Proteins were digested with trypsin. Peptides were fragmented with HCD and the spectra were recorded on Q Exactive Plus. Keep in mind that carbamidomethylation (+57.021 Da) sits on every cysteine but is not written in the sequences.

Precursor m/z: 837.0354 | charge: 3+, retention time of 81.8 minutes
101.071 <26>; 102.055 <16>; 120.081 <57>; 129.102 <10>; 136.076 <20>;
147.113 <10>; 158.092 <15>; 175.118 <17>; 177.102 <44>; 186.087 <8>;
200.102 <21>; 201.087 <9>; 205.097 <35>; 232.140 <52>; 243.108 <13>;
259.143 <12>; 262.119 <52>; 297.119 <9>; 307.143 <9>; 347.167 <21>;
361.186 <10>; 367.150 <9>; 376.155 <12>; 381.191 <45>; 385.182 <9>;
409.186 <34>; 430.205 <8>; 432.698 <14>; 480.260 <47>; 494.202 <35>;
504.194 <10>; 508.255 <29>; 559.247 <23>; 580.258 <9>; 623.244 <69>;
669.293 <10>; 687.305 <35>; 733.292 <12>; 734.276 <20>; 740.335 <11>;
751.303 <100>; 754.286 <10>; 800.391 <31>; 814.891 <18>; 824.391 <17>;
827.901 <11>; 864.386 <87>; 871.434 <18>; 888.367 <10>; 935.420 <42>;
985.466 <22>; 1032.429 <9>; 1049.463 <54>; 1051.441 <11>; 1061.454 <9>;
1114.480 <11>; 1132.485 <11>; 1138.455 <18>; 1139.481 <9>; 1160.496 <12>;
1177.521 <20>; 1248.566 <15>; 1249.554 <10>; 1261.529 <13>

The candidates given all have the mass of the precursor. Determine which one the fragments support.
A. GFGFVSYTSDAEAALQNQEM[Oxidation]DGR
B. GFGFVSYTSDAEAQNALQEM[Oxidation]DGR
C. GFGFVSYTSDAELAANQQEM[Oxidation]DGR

B
Matches among the b and y ions: 16 for A, 20 for B and 15 for C.

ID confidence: almost certain
Peaks accounted for: 175.118 = y1, 232.140 = y2, 347.167 = y3, 494.202 = y4, 623.244 = y5, 751.303 = y6, 376.155 = y6^2, 864.386 = y7, 432.698 = y7^2, 935.420 = y8, 1049.463 = y9, 1177.521 = y10, 1248.566 = y11, 205.097 = b2, 262.119 = b3, 409.186 = b4, 508.255 = b5, 1061.454 = b10, 1132.485 = b11, 1261.529 = b12, 158.092 = y1-17, 430.205 = y4-64, 559.247 = y5-64, 687.305 = y6-64, 733.292 = y6-18, 734.276 = y6-17, 367.150 = y6-18^2, 800.391 = y7-64, 985.466 = y9-64, 1032.429 = y9-17, 1160.496 = y10-17, 580.258 = y10-18^2, 740.335 = b7-18, 1114.480 = b11-18, 177.102 = a2, 381.191 = a4, 480.260 = a5, 186.087 = int NA, 200.102 = int AQ, 201.087 = int AE, 243.108 = int QN, 385.182 = int AQNA, 101.071 = imm. Q, 102.055 = imm. E, 120.081 = imm. F, 136.076 = imm. Y